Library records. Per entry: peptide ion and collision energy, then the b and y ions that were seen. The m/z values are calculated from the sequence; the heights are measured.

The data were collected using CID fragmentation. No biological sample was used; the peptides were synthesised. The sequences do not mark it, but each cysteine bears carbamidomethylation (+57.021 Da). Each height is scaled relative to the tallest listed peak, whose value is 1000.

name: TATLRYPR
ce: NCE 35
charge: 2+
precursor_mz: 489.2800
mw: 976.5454
m_z: [173.092,175.119,272.166,272.172,274.140,296.172,352.714,387.224,402.224,403.238,435.235,438.756,543.325,591.336,704.420,706.388,803.441,805.468,876.505]
i: [283,328,423,423,164,62,240,45,28,413,1000,290,539,83,61,332,230,123,7]
annotation: ["b2","y1","b5++","y2","b3","y4++","y5++","b4","b7++","y6++","y3","y7++","b5","y4","y5","b6","b7","y6","y7"]

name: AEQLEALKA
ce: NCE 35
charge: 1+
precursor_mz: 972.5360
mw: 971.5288
m_z: [329.146,331.234,402.271,442.230,531.314,571.272,642.309,644.398,755.393,772.456,883.488,901.499]
i: [102,33,101,147,92,130,762,120,1000,188,71,82]
annotation: ["b3","y3","y4","b4","y5","b5","b6","y6","b7","y7","b8","y8"]

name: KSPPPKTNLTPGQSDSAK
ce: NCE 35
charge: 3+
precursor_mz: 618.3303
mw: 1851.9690
m_z: [216.134,218.150,254.124,254.150,305.182,313.187,318.153,318.197,395.190,410.240,420.209,425.743,445.714,482.285,502.256,507.241,507.293,532.809,559.278,581.335,609.802,609.846,635.299,635.388,673.849,673.875,692.321,717.391,722.376,736.435,770.902,774.904,789.374,819.428,850.478,853.939,862.944,890.421,963.562,1003.505,1064.610,1117.548,1218.596,1218.684,1443.744,1540.797]
i: [47,2,1,1,28,9,1,1,133,9,11,28,22,24,9,18,18,122,10,13,159,159,21,21,10,10,22,9,31,7,120,27,391,1000,49,131,947,57,4,10,23,5,3,3,1,2]
annotation: ["b2","y2","y5++","b5++","y3","b3","y6++","b6++","y8++","b4","y4","b8++","y9++","b9++","y10++","y5","b5","b10++","y11++","b11++","y12++","b12++","y6","b6","y13++","b13++","y7","b14++","y14++","b7","y15++","b15++","y8","y16++","b8","b17++","y17++","y9","b9","y10","b10","y11","y12","b12","y14","y15"]

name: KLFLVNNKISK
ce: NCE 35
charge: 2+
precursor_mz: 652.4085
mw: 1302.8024
m_z: [234.145,242.186,295.187,301.207,347.229,352.208,358.229,389.255,401.743,415.250,458.285,475.324,479.298,502.339,531.819,535.840,579.356,588.361,589.367,601.407,703.410,715.450,802.478,829.493,915.562,957.588,1062.631,1070.672,1157.704,1175.715]
i: [197,55,4,9,98,16,4,86,17,6,69,52,21,180,461,130,233,1000,97,263,401,27,480,103,342,162,575,321,163,263]
annotation: ["y2","b2","y5++","b5++","y3","y6++","b6++","b3","y7++","b7++","y8++","y4","b8++","b4","y9++","b9++","b10++","y10++","y5","b5","y6","b6","y7","b7","y8","b8","y9","b9","b10","y10"]

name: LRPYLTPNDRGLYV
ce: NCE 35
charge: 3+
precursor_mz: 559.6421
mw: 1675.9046
m_z: [184.126,270.192,281.150,304.182,322.200,361.695,367.245,372.724,394.234,421.250,451.255,467.243,478.272,517.767,530.309,574.309,607.356,613.836,642.346,643.393,655.841,698.888,704.367,722.383,744.440,780.420,782.418,836.426,841.493,933.479,955.536,1034.526,1070.563]
i: [1,7,123,1,20,1,3,181,4,7,16,701,16,69,19,2,8,34,9,55,5,652,10,14,241,1000,11,13,1,122,1,5,1]
annotation: ["b3++","b2","y2","y5++","b5++","y6++","b3","b6++","y3","b7++","y4","y8++","b8++","y9++","b4","y10++","y5","b10++","b11++","b5","y11++","b12++","y12++","y6","b6","b13++","y13++","y7","b7","y8","b8","y9","b9"]

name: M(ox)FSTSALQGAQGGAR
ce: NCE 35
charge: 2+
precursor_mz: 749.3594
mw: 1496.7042
m_z: [246.156,295.111,303.178,360.199,382.143,429.233,483.191,488.258,508.268,558.791,559.295,570.223,602.307,616.316,641.260,675.842,744.375,754.344,857.459,882.403,928.496,939.424,1010.461,1015.528,1116.576,1138.520,1195.541,1203.608,1252.563,1323.600,1350.676]
i: [62,146,57,359,68,29,43,322,19,56,195,150,120,1000,174,129,105,44,447,408,313,62,159,254,222,237,74,184,92,165,162]
annotation: ["y2","b2","y3","y4","b3","y9++","b4","y5","y11++","y12++","y6","b5","y13++","y7","b6","y14++","y8","b7","y9","b8","y10","b9","b10","y11","y12","b11","b12","y13","b13","b14","y14"]

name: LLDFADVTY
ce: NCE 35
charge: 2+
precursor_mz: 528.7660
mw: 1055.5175
m_z: [182.081,227.175,283.129,342.202,382.197,489.271,497.224,560.308,568.261,675.335,715.330,774.403,830.357,875.451,943.441]
i: [544,40,473,54,411,95,492,697,84,473,64,636,42,1000,12]
annotation: ["y1","b2","y2","b3","y3","b4","y4","b5","y5","b6","y6","b7","y7","b8","y8"]

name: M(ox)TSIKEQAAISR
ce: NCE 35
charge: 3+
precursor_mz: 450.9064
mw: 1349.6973
m_z: [175.119,188.121,223.640,249.090,259.158,262.151,323.188,336.122,353.676,375.235,417.705,446.272,451.756,488.742,508.298,517.309,545.284,551.814,577.301,588.800,602.338,645.368,706.344,774.410,834.403,902.505,905.440,976.477]
i: [20,15,42,182,28,128,19,31,33,355,127,364,7,68,291,179,15,1000,20,19,199,27,14,43,8,6,15,11]
annotation: ["y1","y3++","y4++","b2","y5++","y2","y6++","b3","b6++","y3","b7++","y4","y8++","b9++","y9++","y5","b10++","y10++","b5","b11++","y11++","y6","b6","y7","b7","y8","b8","b9"]

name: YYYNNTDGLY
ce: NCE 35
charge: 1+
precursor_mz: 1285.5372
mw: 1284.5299
m_z: [467.214,490.197,568.261,604.240,682.304,718.283,796.347,819.331,934.358,959.411,991.379,1104.463,1122.474]
i: [11,21,13,65,74,135,96,86,313,209,65,1000,16]
annotation: ["y4","b3","y5","b4","y6","b5","y7","b6","b7","y8","b8","b9","y9"]

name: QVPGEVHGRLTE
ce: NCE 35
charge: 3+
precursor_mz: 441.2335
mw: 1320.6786
m_z: [148.060,228.134,249.108,259.650,288.161,325.187,356.690,362.192,374.193,382.208,402.704,406.225,470.746,499.257,511.251,518.293,537.296,547.783,575.315,587.820,597.317,610.320,712.374,811.442,997.506]
i: [2,39,2,1,1,1,48,3,4,2,2,199,2,35,6,4,2,1000,35,3,3,1,10,1,1]
annotation: ["y1","b2","y2","y4++","y5++","b3","y6++","y3","b7++","b4","b8++","y7++","y8++","y9++","b5","y4","b10++","y10++","y5","b11++","y11++","b6","y6","y7","y9"]

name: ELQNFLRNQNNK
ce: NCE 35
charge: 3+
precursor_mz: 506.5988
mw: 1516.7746
m_z: [147.113,243.134,252.132,261.156,309.154,371.193,375.199,387.204,443.746,451.248,485.235,503.257,517.281,572.299,574.302,617.300,632.304,638.331,686.342,694.873,745.388,773.401,886.485,901.489]
i: [4,49,4,14,14,12,107,579,580,18,52,1,369,3,1000,211,14,307,13,10,5,4,2,1]
annotation: ["y1","b2","y4++","y2","y5++","b3","y3","y6++","y7++","b7++","b4","y4","y8++","b9++","y9++","y5","b5","y10++","b11++","y11++","b6","y6","y7","b7"]